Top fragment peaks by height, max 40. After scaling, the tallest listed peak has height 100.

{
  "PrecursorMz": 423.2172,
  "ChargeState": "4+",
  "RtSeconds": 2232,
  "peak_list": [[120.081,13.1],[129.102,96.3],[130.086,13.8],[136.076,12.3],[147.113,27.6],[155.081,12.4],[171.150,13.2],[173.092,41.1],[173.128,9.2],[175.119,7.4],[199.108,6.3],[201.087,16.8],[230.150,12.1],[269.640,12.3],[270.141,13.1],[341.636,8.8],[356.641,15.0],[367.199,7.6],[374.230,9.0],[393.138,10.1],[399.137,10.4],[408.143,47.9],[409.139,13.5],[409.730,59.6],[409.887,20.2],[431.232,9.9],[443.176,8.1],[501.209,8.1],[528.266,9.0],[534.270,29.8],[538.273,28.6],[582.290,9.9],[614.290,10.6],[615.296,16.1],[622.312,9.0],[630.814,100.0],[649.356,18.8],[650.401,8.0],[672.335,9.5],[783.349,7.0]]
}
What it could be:
1. AETKPTEDLRSWEK (confidence 90%)
Protein match: Protein naked cuticle homolog 1 (NKD1, Q969G9); Protein positions: 212-225
Peak assignments:
- y10++, 630.814
- y1-H2O, 129.102
- y6++, 409.730
- a2, 173.092
- y1, 147.113
- b2, 201.087
- y1-NH3, 130.086
- y9++, 582.290
- internal-PTED, 443.176

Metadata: Sample from Homo sapiens. Conditions of this sample: strain: U2OS; treatment: hydroxyurea; time: 24 h; extract: His10-SUMO-2 conjugate purification (denaturing). The proteins were cleaved with trypsin. Fragmented by HCD.